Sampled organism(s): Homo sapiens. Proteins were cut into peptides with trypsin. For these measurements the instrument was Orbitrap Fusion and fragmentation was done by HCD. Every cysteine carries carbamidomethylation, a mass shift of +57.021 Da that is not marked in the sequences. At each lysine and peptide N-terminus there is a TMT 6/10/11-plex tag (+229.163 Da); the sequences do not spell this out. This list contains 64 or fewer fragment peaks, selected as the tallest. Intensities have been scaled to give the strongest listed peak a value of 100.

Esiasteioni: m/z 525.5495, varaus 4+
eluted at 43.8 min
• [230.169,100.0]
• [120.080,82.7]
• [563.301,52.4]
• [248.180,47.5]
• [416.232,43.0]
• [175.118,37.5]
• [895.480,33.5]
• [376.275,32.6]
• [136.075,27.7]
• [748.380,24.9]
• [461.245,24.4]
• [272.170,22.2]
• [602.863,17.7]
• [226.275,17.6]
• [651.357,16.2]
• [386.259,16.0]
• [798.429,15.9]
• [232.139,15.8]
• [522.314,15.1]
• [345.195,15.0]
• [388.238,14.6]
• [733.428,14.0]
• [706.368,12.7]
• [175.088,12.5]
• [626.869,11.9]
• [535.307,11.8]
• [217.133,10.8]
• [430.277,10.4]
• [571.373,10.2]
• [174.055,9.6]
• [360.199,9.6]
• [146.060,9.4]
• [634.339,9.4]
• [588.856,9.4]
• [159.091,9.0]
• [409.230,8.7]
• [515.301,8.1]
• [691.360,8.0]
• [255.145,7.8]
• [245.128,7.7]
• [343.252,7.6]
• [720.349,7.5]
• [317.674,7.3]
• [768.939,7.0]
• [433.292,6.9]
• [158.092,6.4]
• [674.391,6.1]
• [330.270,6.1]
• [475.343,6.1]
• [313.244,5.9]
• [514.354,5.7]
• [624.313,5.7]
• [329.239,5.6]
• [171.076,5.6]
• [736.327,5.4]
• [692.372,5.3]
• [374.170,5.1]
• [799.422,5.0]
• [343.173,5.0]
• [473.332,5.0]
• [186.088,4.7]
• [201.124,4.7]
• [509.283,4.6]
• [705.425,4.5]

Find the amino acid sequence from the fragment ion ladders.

With m/z 525.5495 and charge 4+, the precursor has a neutral mass of 2098.169 Da.

y series, read from the C-terminus, starting from water plus a proton (19.018):
y1 175.118: +156.100 = R
y2 272.170: +97.052 = P
y3 409.230: +137.060 = H
y4 522.314: +113.084 = L/I
y5 651.357: +129.043 = E
y6 798.429: +147.072 = F
y7 895.480: +97.051 = P
MH+ exceeds the last y ion by 1203.70, corresponding to unidentified residues

b series, reading in from the N-terminus, initial value a proton (1.007):
b1 345.195: +344.188 = D with the terminal +229.16
b2 416.232: +71.037 = A
b3 563.301: +147.069 = F
b4 634.339: +71.038 = A
b5 691.360: +57.021 = G
b6 748.380: +57.020 = G

Between the cleavages of b 748.380 and y 895.480, by the precursor mass: 456.32 = perhaps K(+229.16) + V (order unknown)

Combined: DAFAGG<gap 456.32>PFELHPR. These steps give only the mass of each gap. Mass does not tell L from I, so L stands for either.

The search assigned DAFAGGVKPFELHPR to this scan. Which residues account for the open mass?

VK[TMT6plex] weighs 456.326, for the gap of 456.32.
The peptide's calculated mass is 2098.173 Da.

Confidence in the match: 0.99
Ion assignments:
  120.080 F immonium
  158.092 y1-NH3+
  175.118 y1+
  186.088 internal AGG
  217.133 internal PF-CO
  230.169 tag ion
  245.128 internal PF
  255.145 y2-NH3+
  272.170 y2+
  317.674 y5-NH3++
  345.195 b1+
  374.170 internal PFE
  388.238 a2+
  409.230 y3+
  416.232 b2+
  514.354 internal GVK
  522.314 y4+
  535.307 a3+
  563.301 b3+
  571.373 internal GGVK
  602.863 b8++
  624.313 internal PFELH
  626.869 y8++
  634.339 b4+
  651.357 y5+
  691.360 b5+
  733.428 y11++
  748.380 b6+
  768.939 y12++
  798.429 y6+
  895.480 y7+